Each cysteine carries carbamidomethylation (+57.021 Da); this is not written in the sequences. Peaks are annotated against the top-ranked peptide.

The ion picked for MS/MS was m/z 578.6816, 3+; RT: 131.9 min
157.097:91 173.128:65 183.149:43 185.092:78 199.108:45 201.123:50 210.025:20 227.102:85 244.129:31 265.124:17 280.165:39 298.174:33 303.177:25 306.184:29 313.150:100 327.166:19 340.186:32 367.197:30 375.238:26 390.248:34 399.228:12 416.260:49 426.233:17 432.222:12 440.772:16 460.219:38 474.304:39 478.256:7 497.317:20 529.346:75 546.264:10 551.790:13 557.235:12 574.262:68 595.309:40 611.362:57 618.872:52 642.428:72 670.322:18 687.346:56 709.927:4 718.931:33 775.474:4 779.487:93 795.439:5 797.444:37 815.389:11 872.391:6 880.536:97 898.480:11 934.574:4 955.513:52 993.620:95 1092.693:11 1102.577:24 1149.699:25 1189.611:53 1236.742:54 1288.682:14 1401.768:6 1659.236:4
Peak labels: 157.097 = a2 | 173.128 = internal-IS-CO | 185.092 = b2 | 201.123 = internal-IS | 244.129 = internal-SGV | 280.165 = b3-H2O | 298.174 = b3 | 303.177 = y3 | 367.197 = b4-H2O | 390.248 = y7²⁺ | 416.260 = y4 | 440.772 = y8²⁺ | 497.317 = y9²⁺ | 529.346 = y5 | 618.872 = y12²⁺ | 642.428 = y6 | 709.927 = y14-H2O²⁺ | 718.931 = y14²⁺ | 775.474 = y15²⁺ | 779.487 = y7 | 880.536 = y8 | 993.620 = y9 | 1092.693 = y10 | 1149.699 = y11 | 1236.742 = y12
Proposed peptides:
1) SPISISGVLTHLLLGAR (99%)
Mods: none | Formula: C78H136N22O22 | Monoisotopic mass: 1733.0200 Da | Precursor error: +1.7 ppm | Explained intensity: 53% | Cleavages seen: 12 of 16 | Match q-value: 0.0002 | Precursor neutral mass: 1733.023 Da | Peptide ends: one end was not made by the enzyme | Order taken from the database: S1-P2, S4-I5, G15-R17

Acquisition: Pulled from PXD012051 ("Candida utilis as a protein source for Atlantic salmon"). The sample is from Salmo salar. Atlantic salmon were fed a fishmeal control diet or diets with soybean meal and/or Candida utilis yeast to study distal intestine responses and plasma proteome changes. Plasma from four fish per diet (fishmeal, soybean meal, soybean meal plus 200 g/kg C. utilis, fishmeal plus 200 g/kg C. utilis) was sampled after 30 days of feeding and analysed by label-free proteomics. Experimental condition: material: blood plasma. Digestion was done with trypsin. MS/MS acquired on Q Exactive.